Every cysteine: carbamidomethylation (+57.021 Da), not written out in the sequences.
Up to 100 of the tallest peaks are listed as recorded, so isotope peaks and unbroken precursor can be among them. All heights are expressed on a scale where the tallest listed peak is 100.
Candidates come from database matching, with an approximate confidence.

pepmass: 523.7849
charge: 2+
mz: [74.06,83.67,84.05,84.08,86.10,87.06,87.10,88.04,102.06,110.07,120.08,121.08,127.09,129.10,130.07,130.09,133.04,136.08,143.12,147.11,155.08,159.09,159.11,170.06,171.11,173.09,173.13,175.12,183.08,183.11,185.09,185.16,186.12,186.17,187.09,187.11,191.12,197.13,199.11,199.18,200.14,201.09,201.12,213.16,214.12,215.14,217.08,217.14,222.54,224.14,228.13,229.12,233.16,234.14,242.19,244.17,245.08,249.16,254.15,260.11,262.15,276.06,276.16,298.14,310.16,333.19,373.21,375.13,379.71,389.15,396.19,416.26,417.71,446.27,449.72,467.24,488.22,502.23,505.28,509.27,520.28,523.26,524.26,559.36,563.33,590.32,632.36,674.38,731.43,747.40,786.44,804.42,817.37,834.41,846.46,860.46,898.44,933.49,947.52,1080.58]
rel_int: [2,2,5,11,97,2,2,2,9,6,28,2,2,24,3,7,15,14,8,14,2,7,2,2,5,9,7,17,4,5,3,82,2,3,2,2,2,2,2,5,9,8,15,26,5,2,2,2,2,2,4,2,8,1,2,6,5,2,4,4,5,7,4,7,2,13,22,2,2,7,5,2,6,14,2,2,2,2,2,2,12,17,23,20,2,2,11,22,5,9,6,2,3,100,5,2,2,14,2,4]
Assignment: IVCDLLASR
ID confidence: 99%
Other candidates: -
Modified residues: only the fixed ones; Formula: C44H79N13O14S; Theoretical neutral mass: 1045.5590 Da; Precursor mass error: -3.6 ppm; Intensity explained: 53%; Cleavages seen: 8 of 8; Observed mass: 1045.555 Da; Residues whose order the peaks leave open: none
Peak assignments: 175.12 (y1); 262.15 (y2); 333.19 (y3); 446.27 (y4); 559.36 (y5); 674.38 (y6); 834.41 (y7); 417.71 (y7^2); 933.49 (y8); 467.24 (y8^2); 213.16 (b2); 488.22 (b4); 185.16 (a2); 201.12 (int. DL-28); 229.12 (int. DL); 260.11 (int. VC); 276.06 (int. CD); 375.13 (int. VCD); 389.15 (int. CDL); 502.23 (int. CDLL); 86.10 (L/I immonium); 88.04 (D immonium); 133.04 (C(cam) immonium); 87.10 (L/I immonium 13C); 186.17 (a2 13C)

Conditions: Species: Arabidopsis thaliana. The sample: strain: Col-0; material: root; treatment: biotin 150 µM, 1 h; extract: streptavidin pull-down of biotinylated proteins. Protein cleavage by trypsin. Instrument for these spectra: Q Exactive HF. These are deconvoluted peaks, so an ion of higher charge, the precursor included, can appear at its 1+ m/z.